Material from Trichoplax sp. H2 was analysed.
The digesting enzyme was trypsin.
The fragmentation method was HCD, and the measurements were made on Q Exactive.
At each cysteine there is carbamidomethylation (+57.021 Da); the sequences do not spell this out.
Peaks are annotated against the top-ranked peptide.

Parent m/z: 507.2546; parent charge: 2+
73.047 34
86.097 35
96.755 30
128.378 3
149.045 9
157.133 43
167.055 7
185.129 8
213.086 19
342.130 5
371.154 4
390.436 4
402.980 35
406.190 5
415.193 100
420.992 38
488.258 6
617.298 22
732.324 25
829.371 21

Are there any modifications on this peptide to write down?
Modifications to report: none.

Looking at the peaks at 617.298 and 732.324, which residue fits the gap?
The spacing comes out at 115.026. That corresponds to aspartate (D), residue mass 115.027.

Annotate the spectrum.
- immonium L/I, 86.10
- a(2), 157.13
- b(2), 185.13
- int PD, 213.09
- int PDE, 342.13
- y(7)-H2O++, 406.19
- y(7)++, 415.19
- y(4), 488.26
- y(5), 617.30
- y(6), 732.32
- y(7), 829.37

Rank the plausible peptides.
* ALPDEQNAR [99%]